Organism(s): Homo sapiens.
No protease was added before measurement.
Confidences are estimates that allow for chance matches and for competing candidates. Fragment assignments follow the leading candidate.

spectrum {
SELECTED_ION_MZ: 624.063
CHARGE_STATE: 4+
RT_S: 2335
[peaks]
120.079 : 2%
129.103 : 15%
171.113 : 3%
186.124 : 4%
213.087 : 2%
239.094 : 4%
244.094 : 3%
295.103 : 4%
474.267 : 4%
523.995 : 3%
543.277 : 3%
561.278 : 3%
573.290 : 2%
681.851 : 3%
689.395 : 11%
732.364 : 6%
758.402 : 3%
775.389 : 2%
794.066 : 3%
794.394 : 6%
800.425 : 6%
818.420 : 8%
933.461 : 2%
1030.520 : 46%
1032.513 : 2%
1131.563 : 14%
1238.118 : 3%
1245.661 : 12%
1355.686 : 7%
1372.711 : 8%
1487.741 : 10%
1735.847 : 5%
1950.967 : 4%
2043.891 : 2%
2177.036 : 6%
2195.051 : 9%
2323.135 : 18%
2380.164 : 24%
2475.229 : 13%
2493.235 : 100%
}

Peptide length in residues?
A total of 22 residues.

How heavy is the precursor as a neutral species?
2492.223 Da, calculated as (m/z − 1.00728) × 4.

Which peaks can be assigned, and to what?
y4 at 474.267, y6 at 689.395, y8 at 933.461, y9 at 1030.520, y10 at 1131.563, y12 at 1372.711, y13 at 1487.741, y15 at 1735.847, y17 at 1950.967, y19 at 2195.051, y20 at 2323.135, y21 at 2380.164, y21+++ at 794.066, b2 at 171.113, b5 at 543.277, b7 at 758.402, b10++ at 561.278, b12++ at 681.851, b13++ at 732.364, y7-H2O at 800.425, y12-NH3 at 1355.686, y19-H2O at 2177.036, precursor at 2493.235, internal GK at 186.124, internal PD at 213.087, internal DQ at 244.094, immonium F at 120.079, y21+++ iso1 at 794.394

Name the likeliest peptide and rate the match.
LGKEDSKTFDQLTPDESKERLG
P(correct): 0.99
Other candidates: none